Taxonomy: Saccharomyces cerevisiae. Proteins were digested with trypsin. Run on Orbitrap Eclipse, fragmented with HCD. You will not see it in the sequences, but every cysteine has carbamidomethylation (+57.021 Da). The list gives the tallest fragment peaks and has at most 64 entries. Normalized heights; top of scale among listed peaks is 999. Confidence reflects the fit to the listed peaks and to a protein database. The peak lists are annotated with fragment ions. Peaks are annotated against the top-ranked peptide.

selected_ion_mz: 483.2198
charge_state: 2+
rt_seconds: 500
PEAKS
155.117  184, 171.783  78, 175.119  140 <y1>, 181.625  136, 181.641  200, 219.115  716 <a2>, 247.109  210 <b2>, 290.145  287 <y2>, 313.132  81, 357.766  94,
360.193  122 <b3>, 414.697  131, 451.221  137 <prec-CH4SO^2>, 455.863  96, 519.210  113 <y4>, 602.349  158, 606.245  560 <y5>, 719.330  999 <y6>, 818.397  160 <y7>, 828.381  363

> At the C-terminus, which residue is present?
The residue is arginine (R).

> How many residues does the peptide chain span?
It has 8 residues.

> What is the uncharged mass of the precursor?
The calculation (m/z − 1.00728) × 2 returns 964.425 Da.

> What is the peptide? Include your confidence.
{"M[+15.9949]VLSNDDR": "99%"}

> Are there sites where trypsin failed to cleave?
None present.

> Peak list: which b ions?
b2 and b3.

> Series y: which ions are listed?
y1, y2, y4, y5, y6 and y7.

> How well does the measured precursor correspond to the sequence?
We calculate m/z 483.2215, so the error is -3.5 ppm.